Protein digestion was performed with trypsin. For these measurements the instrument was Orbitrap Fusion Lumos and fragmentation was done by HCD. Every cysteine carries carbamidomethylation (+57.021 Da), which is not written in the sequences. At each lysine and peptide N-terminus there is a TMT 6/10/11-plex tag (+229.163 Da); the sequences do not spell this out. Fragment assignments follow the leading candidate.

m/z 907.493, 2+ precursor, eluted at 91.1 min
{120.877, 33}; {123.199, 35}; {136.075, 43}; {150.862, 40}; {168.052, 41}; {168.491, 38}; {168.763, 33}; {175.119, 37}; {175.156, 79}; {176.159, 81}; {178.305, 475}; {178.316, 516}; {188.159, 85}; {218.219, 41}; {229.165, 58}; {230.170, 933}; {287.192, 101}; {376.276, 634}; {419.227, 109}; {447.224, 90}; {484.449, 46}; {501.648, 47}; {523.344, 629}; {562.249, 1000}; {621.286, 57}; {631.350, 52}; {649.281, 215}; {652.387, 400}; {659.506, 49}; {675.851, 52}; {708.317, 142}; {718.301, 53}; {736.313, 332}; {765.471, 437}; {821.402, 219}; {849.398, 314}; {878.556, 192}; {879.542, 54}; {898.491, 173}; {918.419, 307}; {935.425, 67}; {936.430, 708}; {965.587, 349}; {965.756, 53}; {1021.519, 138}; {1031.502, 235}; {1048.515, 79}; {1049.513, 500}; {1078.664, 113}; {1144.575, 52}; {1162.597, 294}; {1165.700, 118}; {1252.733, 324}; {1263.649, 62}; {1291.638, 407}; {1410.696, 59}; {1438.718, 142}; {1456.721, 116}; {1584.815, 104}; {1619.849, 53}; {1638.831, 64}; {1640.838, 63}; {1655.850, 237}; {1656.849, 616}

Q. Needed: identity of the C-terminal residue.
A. Lysine, K.

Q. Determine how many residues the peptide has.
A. It contains 12 residues.

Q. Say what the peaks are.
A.
376.28 → y(1)
523.34 → y(2)
652.39 → y(3)
765.47 → y(4)
878.56 → y(5)
965.59 → y(6)
1078.66 → y(7)
1165.70 → y(8)
1252.73 → y(9)
287.19 → b(1)
447.22 → b(2)
562.25 → b(3)
649.28 → b(4)
736.31 → b(5)
849.40 → b(6)
936.43 → b(7)
1049.51 → b(8)
1162.60 → b(9)
1291.64 → b(10)
1438.72 → b(11)
718.30 → b(5)-18
918.42 → b(7)-18
1031.50 → b(8)-18
419.23 → a(2)
621.29 → a(4)
708.32 → a(5)
821.40 → a(6)
1021.52 → a(8)
1263.65 → a(10)
898.49 → precursor-18^2
230.17 → tag ion

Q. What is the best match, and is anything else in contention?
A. GCDSSLSILEFK [secure]